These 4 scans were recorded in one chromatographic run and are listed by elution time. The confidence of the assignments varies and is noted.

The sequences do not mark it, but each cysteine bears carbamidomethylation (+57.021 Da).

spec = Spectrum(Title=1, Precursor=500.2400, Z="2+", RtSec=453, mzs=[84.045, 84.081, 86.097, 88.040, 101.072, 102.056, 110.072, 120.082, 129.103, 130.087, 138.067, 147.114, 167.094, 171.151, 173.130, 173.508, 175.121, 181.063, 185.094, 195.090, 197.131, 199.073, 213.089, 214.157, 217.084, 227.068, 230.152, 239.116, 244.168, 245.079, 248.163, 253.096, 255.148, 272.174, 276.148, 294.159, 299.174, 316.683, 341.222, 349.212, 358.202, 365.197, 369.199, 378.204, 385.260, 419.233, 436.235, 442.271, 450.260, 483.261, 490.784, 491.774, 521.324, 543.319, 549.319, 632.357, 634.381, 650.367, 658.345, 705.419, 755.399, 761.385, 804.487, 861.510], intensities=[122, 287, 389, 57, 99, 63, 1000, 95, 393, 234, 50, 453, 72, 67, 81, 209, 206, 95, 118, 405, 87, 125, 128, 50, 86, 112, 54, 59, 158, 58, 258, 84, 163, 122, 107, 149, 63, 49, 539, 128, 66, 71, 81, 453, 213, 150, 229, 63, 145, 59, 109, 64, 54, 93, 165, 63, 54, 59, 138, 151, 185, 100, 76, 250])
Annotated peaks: 341.22 y3+, 147.11 y1+, 378.20 y7++, 129.10 y1-H2O+, 84.08 immonium K-NH3, 130.09 y1-NH3+, 755.40 y7+, 244.17 y2+, 658.35 y6+, 84.05 immonium E-H2O, 227.07 b2-H2O+, 543.32 y5+, 217.08 a2+, 369.20 y7-H2O++, 442.27 y4+, 102.06 a1+, 245.08 b2+, 88.04 immonium D
Proposed sequence: EDPDTTPPK
Confidence: 99%

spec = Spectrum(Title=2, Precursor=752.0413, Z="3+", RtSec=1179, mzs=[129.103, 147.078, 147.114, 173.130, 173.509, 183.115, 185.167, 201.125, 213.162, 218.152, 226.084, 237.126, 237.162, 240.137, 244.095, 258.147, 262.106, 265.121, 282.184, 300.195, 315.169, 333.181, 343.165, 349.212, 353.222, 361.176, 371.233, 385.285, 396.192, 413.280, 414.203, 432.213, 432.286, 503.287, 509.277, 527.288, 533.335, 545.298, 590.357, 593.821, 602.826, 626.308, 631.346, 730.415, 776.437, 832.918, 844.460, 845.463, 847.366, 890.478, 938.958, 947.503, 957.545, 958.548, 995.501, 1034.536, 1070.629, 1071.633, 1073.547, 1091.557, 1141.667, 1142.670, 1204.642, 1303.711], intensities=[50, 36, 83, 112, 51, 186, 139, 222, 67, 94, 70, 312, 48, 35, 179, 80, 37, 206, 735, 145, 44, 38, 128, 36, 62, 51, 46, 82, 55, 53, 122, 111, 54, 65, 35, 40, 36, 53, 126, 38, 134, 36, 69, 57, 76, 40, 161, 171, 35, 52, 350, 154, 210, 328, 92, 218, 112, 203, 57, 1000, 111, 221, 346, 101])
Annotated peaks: 938.96 y16++, 237.13 a2+, 265.12 b2+, 995.50 y17++, 147.11 y1+, 129.10 y1-H2O+, 832.92 y14++, 626.31 y16+++, 349.21 y3+
Proposed sequence: TYLPDEDRYAPIDQIDTTK
Confidence: 80%

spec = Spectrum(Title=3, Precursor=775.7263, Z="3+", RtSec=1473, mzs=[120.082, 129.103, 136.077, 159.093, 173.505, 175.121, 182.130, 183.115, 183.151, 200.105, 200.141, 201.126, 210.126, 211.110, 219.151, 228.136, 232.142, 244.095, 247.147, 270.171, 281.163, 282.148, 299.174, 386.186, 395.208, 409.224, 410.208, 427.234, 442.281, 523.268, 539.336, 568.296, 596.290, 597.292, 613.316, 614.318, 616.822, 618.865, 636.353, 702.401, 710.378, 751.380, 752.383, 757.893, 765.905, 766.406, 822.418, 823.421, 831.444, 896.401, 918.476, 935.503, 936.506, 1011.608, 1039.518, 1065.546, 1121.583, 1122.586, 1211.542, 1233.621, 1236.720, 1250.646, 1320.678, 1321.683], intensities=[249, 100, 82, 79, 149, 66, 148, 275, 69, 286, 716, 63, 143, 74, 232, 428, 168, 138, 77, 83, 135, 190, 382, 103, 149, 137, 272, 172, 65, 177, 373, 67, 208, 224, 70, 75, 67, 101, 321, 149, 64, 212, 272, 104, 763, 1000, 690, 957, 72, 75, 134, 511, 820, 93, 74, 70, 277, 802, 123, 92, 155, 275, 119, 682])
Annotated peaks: -
Proposed sequence: unidentified

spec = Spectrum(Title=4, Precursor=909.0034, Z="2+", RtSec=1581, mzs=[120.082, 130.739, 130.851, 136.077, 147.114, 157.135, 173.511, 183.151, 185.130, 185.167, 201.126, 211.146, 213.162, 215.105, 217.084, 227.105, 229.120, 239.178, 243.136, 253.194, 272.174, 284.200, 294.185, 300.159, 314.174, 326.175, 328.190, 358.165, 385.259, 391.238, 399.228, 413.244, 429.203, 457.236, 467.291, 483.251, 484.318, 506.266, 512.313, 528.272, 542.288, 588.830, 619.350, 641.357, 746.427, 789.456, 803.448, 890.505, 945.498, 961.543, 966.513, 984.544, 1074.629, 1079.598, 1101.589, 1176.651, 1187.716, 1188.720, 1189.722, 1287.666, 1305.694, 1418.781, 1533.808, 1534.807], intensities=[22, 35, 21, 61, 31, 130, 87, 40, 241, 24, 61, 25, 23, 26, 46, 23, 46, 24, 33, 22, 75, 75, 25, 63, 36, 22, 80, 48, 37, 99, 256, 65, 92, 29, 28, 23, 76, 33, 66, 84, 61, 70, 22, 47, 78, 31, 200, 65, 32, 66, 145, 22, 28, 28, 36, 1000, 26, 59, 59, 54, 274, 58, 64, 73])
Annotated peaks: 1176.65 y10+, 1305.69 y11+, 399.23 b4+, 185.13 b2+, 803.45 y7+, 966.51 y8+, 157.14 a2+, 328.19 internal LVD, 746.43 y6+, 484.32 a5+, 284.20 b3+, 272.17 y2+, 1534.81 y13+ iso1, 588.83 y10++, 512.31 b5+, 1533.81 y13+, 201.13 internal DI-CO, 136.08 immonium Y, 1418.78 y12+, 358.17 internal DIE, 641.36 b6+, 229.12 internal DI, 183.15 internal PI-CO, 385.26 y3+, 243.14 internal IE, 457.24 internal VDIE, 1079.60 y9+, 215.11 internal VD, 211.15 internal PI, 185.17 internal LV-CO, 213.16 internal LV, 227.11 internal EP
Proposed sequence: ALVDIEPIYGPTYLPR
Confidence: 99%

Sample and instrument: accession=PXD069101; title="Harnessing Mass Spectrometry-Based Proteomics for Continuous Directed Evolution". Biological source: Saccharomyces cerevisiae. Freeze-dried yeast cells lysed in SDS buffer with heat and sonication, SP3 trypsin digestion; nanoflow C18 reversed-phase LC (26 min gradient) on Orbitrap Fusion, DDA, label-free (MaxQuant LFQ). Conditions of this sample: method: nano C18 LC, Orbitrap Fusion DDA, label-free. Protein digestion was performed with trypsin. Peptides were fragmented with HCD.